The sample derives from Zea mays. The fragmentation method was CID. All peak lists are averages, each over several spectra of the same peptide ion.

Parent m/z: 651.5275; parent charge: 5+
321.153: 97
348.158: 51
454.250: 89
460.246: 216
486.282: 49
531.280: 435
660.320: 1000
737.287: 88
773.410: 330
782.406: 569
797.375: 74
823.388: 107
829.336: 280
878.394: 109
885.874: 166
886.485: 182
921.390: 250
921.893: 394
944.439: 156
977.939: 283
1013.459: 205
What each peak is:
| m/z | ion |
|---|---|
| 460.246 | y4 |
| 531.280 | y5 +A |
| 660.320 | y6 +E |
| 773.410 | y7 +L |
| 886.485 | y8 +L |
| 823.388 | b8 |
| 829.336 | b15++ |
| 885.874 | b16++ +I |
| 921.390 | b17++ +A |
| 977.939 | b18++ +L |
| 1013.459 | b19++ +A |
| 921.893 | b17++ iso1 |
Putative peptide: AIGDTHIDDHHSNEDIALAIGTALLEALGDR
Confidence: 90%
Modifications: none | Chemical formula: C138H221N41O50 | Calculated mass: 3252.6011 Da | Intensity explained: 75% | Bond coverage: 11 of 30 | Stretches of unproven order: A1-D8, D9-D15, I20-A23, L28-R31